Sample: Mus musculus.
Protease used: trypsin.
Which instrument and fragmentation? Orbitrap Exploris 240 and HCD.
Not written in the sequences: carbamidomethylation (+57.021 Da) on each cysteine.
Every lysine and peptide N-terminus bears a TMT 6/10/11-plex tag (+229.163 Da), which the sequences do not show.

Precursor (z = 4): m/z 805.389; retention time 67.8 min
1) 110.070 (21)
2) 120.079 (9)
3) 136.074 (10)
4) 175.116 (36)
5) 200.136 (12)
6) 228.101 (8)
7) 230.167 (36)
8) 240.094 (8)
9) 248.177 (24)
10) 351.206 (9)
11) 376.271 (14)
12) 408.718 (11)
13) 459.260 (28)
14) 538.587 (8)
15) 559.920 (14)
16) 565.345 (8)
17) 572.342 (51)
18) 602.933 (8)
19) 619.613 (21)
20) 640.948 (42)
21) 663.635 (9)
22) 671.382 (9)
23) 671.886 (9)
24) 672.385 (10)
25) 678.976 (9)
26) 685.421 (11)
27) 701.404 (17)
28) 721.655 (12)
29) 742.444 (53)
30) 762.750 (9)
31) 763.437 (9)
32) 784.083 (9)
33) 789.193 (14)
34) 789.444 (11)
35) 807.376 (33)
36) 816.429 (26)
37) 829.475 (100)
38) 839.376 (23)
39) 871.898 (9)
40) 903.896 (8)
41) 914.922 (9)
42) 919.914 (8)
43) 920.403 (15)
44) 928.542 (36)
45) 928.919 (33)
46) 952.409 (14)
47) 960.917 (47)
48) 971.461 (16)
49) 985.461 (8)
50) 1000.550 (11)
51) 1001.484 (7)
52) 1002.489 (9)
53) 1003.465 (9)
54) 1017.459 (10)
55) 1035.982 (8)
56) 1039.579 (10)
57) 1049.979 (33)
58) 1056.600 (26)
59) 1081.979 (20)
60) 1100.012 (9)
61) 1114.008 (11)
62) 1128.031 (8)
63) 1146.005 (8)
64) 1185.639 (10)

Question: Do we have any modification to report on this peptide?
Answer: Yes. Present: deamidation on N4 and oxidation on M11.

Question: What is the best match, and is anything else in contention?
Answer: RVTN(+0.98)DARENEM(+15.99)DENLEQVSGIIGNLR
Probability: 98%

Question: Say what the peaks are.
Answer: 829.475 y8, 742.444 y7, 572.342 y5, 960.917 b14(2+), 640.948 b14(3+), 928.542 y9, 230.167 whole tag, 175.116 y1, 459.260 y4, 1056.600 y10, 816.429 b5, 839.376 b12(2+), 1081.979 b16(2+), 701.404 b4, 952.409 b14-17(2+), 559.920 b12(3+), 721.655 b16(3+), 685.421 y6, 408.718 b5(2+), 1185.639 y11, 1039.579 y10-17, 1017.459 b15(2+), 351.206 b4(2+), 903.896 b13(2+), 602.933 b13(3+), 1146.005 b17(2+)

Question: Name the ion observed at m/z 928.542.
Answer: m/z 928.542 represents y9, namely the last 9 residues (VSGIIGNLR), charge 1+.

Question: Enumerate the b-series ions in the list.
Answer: b4, b5, b12, b13, b14, b15, b16 and b17.

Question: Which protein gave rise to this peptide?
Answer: Synaptosomal-associated protein 25 (Snap25, P60879), residues 136 to 161.